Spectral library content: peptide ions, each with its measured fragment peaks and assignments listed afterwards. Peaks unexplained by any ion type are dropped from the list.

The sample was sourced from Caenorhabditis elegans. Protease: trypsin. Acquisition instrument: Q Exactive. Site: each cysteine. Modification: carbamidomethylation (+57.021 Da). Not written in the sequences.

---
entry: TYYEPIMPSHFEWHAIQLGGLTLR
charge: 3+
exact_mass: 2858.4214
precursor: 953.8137
mz_values: [1640.891, 1364.786, 1207.630, 1178.693, 1152.110, 1047.541, 1047.040, 1041.636, 981.522, 857.517, 729.465, 616.374, 557.226, 428.179, 342.183, 293.112, 265.119, 237.123, 211.144]
intensity_values: [0.103, 0.070, 0.106, 0.113, 1.000, 0.547, 0.370, 0.318, 0.971, 0.262, 0.072, 0.113, 0.106, 0.295, 0.055, 0.261, 0.890, 0.812, 0.218]
ann: ["y14", "y12", "y21-H2O^2+", "y11", "y20^2+", "y18^2+ iso1", "y18^2+", "y10", "y17^2+", "y8", "y7", "y6", "b4", "b3", "internal PIM", "internal YE", "b2", "a2", "internal PI"]
How sure: high

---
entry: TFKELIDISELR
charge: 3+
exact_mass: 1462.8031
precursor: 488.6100
mz_values: [847.444, 732.387, 619.343, 617.357, 504.276, 417.243, 288.202, 221.128, 175.120, 120.081]
intensity_values: [0.128, 0.492, 0.218, 0.209, 1.000, 0.116, 0.772, 0.290, 0.384, 0.895]
ann: ["b7", "y6", "b5", "y5", "y4", "y3", "y2", "a2", "y1", "imm F"]
How sure: high

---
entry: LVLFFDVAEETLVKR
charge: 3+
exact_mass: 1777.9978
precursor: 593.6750
mz_values: [1306.705, 1159.620, 1044.600, 945.535, 874.491, 745.455, 653.850, 616.411, 580.318, 522.804, 515.366, 473.273, 410.170, 402.281, 303.213, 213.160, 185.165, 175.119]
intensity_values: [0.180, 0.263, 0.143, 0.526, 0.278, 0.132, 0.383, 0.176, 0.165, 0.060, 0.065, 0.053, 0.196, 0.133, 0.054, 0.597, 1.000, 0.153]
ann: ["y11", "y10", "y9", "y8", "y7", "y6", "y11^2+", "y5", "y10^2+", "y9^2+", "y4", "y8^2+", "internal FFD", "y3", "y2", "b2", "a2", "y1"]
How sure: high